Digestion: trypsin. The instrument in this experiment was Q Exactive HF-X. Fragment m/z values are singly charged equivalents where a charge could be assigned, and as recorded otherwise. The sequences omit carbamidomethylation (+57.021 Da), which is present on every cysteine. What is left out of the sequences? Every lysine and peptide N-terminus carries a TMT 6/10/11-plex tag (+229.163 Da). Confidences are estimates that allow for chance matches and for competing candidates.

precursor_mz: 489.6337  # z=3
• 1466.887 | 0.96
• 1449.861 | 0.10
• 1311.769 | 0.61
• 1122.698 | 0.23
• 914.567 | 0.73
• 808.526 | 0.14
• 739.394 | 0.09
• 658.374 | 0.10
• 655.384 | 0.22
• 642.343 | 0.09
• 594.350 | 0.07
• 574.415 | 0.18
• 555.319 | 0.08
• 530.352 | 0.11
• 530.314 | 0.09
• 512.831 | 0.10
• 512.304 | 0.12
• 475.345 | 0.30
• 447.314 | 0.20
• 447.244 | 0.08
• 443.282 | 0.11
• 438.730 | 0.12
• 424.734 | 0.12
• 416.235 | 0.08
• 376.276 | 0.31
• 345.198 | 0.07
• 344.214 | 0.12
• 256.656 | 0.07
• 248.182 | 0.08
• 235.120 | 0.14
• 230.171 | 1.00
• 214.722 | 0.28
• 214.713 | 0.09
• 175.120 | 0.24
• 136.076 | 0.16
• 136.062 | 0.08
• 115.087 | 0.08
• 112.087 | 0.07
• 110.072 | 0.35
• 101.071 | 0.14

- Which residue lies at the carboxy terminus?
  It is lysine (K).

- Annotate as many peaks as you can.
  230.17 (intact tag), 1466.89 (prec), 110.07 (immonium H), 376.28 (y1), 475.35 (y2), 1122.70 (y8), 574.42 (y3), 808.53 (y5), 438.73 (b6-NH3++), 642.34 (b4-NH3), 739.39 (b5-NH3), 447.24 (b6++), 416.24 (b2), 112.09 (immonium R-NH3), 345.20 (b1)

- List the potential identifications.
  - DASRPHVVK - 99%

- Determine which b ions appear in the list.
  b1, b2 and b6.

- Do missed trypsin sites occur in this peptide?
  No.